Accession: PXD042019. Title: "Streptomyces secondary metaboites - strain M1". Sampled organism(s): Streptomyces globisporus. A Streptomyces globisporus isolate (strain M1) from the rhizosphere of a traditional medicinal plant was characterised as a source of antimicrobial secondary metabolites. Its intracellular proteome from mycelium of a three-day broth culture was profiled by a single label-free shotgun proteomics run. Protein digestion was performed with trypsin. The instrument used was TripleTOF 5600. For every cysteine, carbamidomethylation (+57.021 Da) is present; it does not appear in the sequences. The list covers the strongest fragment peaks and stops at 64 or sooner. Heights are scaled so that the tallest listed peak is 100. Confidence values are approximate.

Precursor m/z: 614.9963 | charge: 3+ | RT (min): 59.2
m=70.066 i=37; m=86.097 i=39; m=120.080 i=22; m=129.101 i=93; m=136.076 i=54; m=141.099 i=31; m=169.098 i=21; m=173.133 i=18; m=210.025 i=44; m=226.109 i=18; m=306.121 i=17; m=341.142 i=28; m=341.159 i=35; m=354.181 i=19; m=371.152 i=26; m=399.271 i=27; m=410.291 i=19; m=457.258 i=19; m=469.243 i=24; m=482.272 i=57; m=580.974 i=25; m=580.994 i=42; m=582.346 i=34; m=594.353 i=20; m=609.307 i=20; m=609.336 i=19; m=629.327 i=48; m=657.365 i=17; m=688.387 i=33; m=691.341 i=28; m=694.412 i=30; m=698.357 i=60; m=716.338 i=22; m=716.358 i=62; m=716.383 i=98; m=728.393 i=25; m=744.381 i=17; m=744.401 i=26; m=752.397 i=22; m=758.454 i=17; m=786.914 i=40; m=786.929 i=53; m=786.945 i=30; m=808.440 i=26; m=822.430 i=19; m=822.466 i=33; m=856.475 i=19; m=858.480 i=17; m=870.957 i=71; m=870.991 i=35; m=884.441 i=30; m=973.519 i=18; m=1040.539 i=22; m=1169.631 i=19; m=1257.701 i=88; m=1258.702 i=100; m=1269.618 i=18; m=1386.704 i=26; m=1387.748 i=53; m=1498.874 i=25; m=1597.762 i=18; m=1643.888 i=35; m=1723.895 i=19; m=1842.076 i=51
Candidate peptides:
1. NLKTVGDAADYILKHQG: 99%
Monoisotopic mass: 1841.9636 Da
Intensity explained: 15%
Bond coverage: 9 of 16
Species: Streptomyces globisporus
Observed mass: 1841.967 Da
Peak labels: 341.16: y3, 469.24: y4, 582.35: y5, 858.48: y7, 973.52: y8, 1386.70: y13, 744.38: y14++, 808.44: y15++, 728.39: b7, 1269.62: y12-H2O, 86.10: L/I immonium, 136.08: Y immonium